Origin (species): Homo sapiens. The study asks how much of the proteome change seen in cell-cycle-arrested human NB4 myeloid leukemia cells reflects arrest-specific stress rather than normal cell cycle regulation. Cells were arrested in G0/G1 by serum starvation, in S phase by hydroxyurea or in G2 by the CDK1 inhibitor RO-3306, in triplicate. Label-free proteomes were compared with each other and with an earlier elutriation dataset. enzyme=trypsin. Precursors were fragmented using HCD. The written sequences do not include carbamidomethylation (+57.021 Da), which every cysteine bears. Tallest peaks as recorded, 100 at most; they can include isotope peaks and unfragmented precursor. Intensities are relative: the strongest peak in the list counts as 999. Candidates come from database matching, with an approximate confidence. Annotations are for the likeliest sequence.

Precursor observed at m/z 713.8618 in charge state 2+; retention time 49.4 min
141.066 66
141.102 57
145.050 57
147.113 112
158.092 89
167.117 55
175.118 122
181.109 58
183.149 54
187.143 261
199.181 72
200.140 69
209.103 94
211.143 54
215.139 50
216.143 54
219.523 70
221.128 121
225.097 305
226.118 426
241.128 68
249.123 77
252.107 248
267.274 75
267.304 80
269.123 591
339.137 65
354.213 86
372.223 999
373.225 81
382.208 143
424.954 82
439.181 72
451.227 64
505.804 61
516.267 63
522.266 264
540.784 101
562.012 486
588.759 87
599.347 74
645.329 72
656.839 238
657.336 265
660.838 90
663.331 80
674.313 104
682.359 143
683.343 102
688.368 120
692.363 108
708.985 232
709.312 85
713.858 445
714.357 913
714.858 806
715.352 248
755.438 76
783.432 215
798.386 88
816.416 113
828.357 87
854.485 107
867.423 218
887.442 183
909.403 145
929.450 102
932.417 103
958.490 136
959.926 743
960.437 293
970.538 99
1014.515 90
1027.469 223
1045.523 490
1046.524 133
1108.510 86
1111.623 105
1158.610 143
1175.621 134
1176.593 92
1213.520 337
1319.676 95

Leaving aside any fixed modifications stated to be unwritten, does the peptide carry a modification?
Yes, it is modified: carbamylation on the N-terminus.

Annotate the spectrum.
b1	141.066
y1	147.113
a2	241.128
b2	269.123
a3	354.213
y3	372.223
y3 13C	373.225
b3	382.208
b4-H2O	451.227
b5-H2O	522.266
y6	688.368
y7	816.416
y8	887.442
y9	958.490
y10	1045.523
y10 13C	1046.524
y11	1158.610

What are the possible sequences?
(+43.01)-PQISAAQSTQPQK
Match confidence: probable, 90%

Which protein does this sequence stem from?
Ubiquitin-associated protein 2 (UBAP2, Q5T6F2), residues 17 to 29.

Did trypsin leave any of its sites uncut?
It has none.

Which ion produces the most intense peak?
The m/z 372.223 peak is y3, meaning the last 3 residues (PQK), charge 1+.

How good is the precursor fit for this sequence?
-8.5 ppm, based on a calculated m/z of 713.8679.